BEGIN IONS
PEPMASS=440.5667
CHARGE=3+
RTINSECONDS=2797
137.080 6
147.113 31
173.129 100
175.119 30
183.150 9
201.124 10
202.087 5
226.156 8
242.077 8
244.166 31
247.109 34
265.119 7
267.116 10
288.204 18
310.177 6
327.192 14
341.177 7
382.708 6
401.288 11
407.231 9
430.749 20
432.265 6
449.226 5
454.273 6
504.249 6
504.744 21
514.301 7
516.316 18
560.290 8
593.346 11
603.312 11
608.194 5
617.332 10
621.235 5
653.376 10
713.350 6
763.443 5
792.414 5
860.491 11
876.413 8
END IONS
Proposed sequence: SLGSDPDKIYPK [99%]
PTMs: none | Chemical formula: C59H94N14O20 | Calculated mass: 1318.6769 Da | Precursor error: +1.1 ppm | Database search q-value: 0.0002 | Protein: CHK kinase-like domain-containing protein (101744771, A0A8R2DNN7) | Position in protein: 342-353
Assignments:
173.129  a_2
244.166  y_2
147.113  y_1
430.749  y_7^2
860.491  y_7
201.124  b_2
617.332  int PDKIY
407.231  y_3
560.290  y_10^2
226.156  y_2-H2O
763.443  y_6

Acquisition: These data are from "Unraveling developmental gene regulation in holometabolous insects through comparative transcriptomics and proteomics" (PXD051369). Sample from Bombyx mori. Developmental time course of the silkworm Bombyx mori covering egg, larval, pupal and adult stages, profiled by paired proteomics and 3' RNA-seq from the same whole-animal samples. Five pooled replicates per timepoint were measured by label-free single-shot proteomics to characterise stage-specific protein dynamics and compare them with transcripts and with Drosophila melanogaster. Sample details: material: whole animal; time: pupa, day 3 post-pupation; stage: pupa. Proteins were cut into peptides with trypsin. MS2 spectra: HCD, acquired on Orbitrap Exploris 480.